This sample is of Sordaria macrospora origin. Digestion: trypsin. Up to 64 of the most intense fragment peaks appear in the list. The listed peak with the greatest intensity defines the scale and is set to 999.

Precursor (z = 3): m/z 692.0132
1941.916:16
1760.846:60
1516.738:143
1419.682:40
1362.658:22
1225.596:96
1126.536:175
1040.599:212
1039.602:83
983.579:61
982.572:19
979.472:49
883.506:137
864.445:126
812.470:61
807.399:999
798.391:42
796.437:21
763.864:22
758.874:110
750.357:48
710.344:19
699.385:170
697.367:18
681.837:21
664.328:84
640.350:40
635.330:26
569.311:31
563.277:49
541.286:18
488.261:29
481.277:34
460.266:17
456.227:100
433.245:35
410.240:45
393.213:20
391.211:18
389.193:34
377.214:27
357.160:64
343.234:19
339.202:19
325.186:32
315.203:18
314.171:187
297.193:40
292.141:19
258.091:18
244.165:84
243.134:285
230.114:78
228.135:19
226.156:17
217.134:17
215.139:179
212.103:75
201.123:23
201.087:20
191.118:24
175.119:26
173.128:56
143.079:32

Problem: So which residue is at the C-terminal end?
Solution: Residue: arginine (R).

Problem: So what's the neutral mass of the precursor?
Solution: M = (m/z − 1.00728) × 3 = 2073.018 Da.

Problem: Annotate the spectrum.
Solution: 173.13 = internal SL-CO | 175.12 = y1 | 201.09 = internal EA | 201.12 = internal SL | 215.14 = a2 | 243.13 = b2 | 292.14 = internal PGH | 314.17 = b3 | 377.21 = y3 | 389.19 = internal PPGH | 391.21 = internal PGHV | 488.26 = internal PPGHV | 563.28 = y5 | 635.33 = internal PPGHVF | 664.33 = y6 | 681.84 = y12++ | 710.34 = y13++ | 750.36 = y14-NH3++ | 758.87 = y14++ | 798.39 = y15-H2O++ | 807.40 = y15++ | 864.45 = y8 | 979.47 = y9 | 1126.54 = y10 | 1225.60 = y11 | 1362.66 = y12 | 1419.68 = y13 | 1516.74 = y14 | 1760.85 = y16

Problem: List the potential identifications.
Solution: IEAFPPGHVFDSLTGETTR
How sure: very high

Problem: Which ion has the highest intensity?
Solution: At m/z 807.399: y15++, corresponding to the last 15 residues (PPGHVFDSLTGETTR), charge 2+.

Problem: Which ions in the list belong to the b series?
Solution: b2 and b3.